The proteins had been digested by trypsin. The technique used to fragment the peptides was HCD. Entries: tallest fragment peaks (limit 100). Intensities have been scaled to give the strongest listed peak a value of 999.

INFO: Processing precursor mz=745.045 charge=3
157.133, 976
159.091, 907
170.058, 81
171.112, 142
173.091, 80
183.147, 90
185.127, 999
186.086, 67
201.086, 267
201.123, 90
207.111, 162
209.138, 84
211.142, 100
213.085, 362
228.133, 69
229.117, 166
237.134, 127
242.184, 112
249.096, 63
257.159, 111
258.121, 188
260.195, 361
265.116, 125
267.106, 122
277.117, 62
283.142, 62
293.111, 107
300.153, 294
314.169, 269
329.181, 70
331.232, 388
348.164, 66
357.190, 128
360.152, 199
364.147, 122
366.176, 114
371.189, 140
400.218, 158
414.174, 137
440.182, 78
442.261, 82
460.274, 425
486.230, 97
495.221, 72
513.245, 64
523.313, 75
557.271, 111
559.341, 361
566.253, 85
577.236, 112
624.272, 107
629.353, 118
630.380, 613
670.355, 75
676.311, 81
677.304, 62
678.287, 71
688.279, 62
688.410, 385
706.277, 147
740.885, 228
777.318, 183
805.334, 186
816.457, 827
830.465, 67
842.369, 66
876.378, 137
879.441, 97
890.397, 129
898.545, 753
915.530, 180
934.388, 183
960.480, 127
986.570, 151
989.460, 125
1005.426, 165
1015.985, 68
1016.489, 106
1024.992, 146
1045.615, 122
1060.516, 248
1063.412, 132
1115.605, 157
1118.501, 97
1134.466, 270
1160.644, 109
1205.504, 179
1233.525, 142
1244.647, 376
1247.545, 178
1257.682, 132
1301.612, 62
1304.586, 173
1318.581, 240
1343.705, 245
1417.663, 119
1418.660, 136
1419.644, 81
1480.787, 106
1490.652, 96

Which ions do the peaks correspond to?
185.13 → b_2
157.13 → a_2
159.09 → immonium W
816.46 → y_7
630.38 → y_6
460.27 → y_4
331.23 → y_3
1244.65 → y_11
260.20 → y_2
559.34 → y_5
300.15 → internal-EAV
314.17 → b_3
201.09 → internal-AE
1060.52 → y_18^2+
1343.71 → y_12
1318.58 → b_11
740.89 → y_13^2+
258.12 → internal-WA
915.53 → y_8
1247.55 → b_10
229.12 → internal-VE
400.22 → y_7-17^2+
1115.61 → y_10
986.57 → y_9
1024.99 → y_17^2+
171.11 → internal-AV
371.19 → internal-AVEA
414.17 → internal-FEH
1418.66 → b_12 M+1
890.40 → b_7
357.19 → internal-AVW
237.13 → internal-HV
960.48 → y_16^2+
265.12 → internal-EY-28
989.46 → b_8
364.15 → internal-AEY
267.11 → internal-EH
1417.66 → b_12
366.18 → internal-EHV
577.24 → internal-YFEH
242.18 → y_2-18
293.11 → internal-EY
624.27 → b_10^2+
1480.79 → y_13
1016.49 → y_17-17^2+
1118.50 → b_9
486.23 → b_8-18^2+
201.12 → internal-VE-28
209.14 → internal-HV-28
442.26 → y_4-18
173.09 → internal-AE-28
1015.99 → y_17-18^2+
348.16 → internal-EHV-18
513.25 → internal-FEHV
249.10 → internal-EH-18
277.12 → internal-FE

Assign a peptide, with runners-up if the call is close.
1. IAEYFEHVEEAVWAVEALK, probability 0.99

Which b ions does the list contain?
b2, b3, b7, b8, b9, b10, b11 and b12.

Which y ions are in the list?
y2, y3, y4, y5, y6, y7, y8, y9, y10, y11, y12, y13, y16, y17 and y18.

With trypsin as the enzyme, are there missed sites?
There are none.